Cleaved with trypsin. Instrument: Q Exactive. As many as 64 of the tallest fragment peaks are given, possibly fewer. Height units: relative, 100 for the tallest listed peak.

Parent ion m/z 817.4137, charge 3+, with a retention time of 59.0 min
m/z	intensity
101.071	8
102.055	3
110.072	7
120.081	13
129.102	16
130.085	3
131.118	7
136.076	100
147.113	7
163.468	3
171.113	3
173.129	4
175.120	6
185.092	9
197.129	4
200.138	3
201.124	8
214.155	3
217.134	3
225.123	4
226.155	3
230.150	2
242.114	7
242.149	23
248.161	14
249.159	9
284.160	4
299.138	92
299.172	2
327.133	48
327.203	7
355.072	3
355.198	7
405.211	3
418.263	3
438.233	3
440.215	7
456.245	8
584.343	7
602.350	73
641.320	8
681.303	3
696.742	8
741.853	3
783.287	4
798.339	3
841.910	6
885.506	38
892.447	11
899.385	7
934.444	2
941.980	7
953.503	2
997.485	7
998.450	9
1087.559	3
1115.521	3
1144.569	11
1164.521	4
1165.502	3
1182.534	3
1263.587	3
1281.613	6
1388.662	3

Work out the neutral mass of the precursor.
In daltons, 2449.219, from (m/z − 1.00728) × 3.

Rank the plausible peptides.
YYLQVTTVNSHGSDPSVPSGLTK [99%]

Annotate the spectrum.
101.071 [imm. Q], 110.072 [imm. H], 129.102 [y1-H2O], 130.085 [y1-NH3], 136.076 [imm. Y], 147.113 [y1], 171.113 [GL internal], 185.092 [PS internal], 197.129 [VP internal], 201.124 [y4-NH3^2+], 214.155 [LQ-CO internal], 230.150 [y2-H2O], 242.114 [PSG internal], 242.149 [LQ internal], 248.161 [y2], 284.160 [PSV internal], 299.138 [a2], 327.133 [b2], 355.198 [PSGL internal], 405.211 [YLQ internal], 418.263 [y4], 440.215 [b3], 456.245 [PSGLT internal], 584.343 [y6-H2O], 602.350 [y6], 641.320 [y13^2+], 741.853 [y15^2+], 841.910 [y17^2+], 885.506 [y9], 892.447 [y18^2+], 941.980 [y19^2+], 997.485 [y20-NH3^2+], 1087.559 [y11], 1144.569 [y12]

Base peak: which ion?
The peak at m/z 136.076 is imm. Y: the immonium ion of tyrosine.